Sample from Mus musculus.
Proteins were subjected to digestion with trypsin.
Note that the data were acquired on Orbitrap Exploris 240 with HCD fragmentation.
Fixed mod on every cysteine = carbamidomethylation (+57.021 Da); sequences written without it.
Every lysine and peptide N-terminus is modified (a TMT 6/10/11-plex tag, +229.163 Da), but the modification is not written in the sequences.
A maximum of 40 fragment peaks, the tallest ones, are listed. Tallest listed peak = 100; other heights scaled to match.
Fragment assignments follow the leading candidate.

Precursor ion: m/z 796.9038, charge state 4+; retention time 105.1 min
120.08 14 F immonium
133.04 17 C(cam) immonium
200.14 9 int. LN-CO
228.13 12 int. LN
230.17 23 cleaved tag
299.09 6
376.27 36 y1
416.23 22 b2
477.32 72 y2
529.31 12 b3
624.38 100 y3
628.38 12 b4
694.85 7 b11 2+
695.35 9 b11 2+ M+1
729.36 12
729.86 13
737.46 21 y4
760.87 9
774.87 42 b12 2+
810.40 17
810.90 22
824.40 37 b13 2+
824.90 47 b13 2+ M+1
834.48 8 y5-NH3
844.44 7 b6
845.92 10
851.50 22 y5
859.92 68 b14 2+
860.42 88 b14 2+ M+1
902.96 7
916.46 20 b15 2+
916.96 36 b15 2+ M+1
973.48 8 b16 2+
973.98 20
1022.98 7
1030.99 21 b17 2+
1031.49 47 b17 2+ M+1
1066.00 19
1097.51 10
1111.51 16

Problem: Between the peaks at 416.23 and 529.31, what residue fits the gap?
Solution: That is a gap of 113.08, so it matches leucine or isoleucine (L/I) (residue mass 113.08).

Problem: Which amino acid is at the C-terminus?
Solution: Lysine (K).

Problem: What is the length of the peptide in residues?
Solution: 24 amino acid residues.

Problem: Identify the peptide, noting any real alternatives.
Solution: ADIVSEASRETCVALNDCLNLFTK [0.99]

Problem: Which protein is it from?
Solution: Oxysterol-binding protein-related protein 1 (Osbpl1a, Q91XL9), residues 401 to 424.

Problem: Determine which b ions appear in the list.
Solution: b2, b3, b4, b6, b11, b12, b13, b14, b15, b16 and b17.